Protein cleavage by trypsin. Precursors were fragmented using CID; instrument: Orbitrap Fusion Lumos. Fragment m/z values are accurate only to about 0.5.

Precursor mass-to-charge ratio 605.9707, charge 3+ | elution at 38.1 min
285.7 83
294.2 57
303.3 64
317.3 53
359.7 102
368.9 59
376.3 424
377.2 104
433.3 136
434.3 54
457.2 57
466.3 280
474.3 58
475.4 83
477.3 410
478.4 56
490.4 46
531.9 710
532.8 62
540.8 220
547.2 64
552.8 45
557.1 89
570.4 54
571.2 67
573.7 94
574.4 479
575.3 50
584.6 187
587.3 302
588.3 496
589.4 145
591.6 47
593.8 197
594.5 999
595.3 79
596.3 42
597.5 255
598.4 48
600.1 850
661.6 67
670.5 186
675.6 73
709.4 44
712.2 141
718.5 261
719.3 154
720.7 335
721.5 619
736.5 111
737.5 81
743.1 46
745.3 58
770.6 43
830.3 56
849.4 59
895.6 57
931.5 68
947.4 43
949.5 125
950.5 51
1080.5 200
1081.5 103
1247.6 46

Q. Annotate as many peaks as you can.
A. 303.3 [y3^2+], 317.3 [b1], 368.9 [y4^2+], 376.3 [y1], 377.2 [y1 M+1], 466.3 [b8-18^2+], 475.4 [b8^2+], 477.3 [y2], 478.4 [y2 M+1], 531.9 [b9-18^2+], 540.8 [b9^2+], 557.1 [y8^2+], 597.5 [b10-18^2+], 600.1 [prec-18^3+], 670.5 [b11^2+], 718.5 [y4-18], 719.3 [y4-18 M+1], 720.7 [b12^2+], 736.5 [y4], 849.4 [y5-18], 931.5 [b8-18], 949.5 [b8], 1080.5 [b9], 1081.5 [b9 M+1]

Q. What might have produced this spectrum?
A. [+229.1629]-SENGSGSTMMQTK[+229.1629]
Probability: 99%

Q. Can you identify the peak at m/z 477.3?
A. m/z 477.3 = y2; the last 2 residues (TK), charge 1+.

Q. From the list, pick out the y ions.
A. y1, y2, y3, y4 and y8.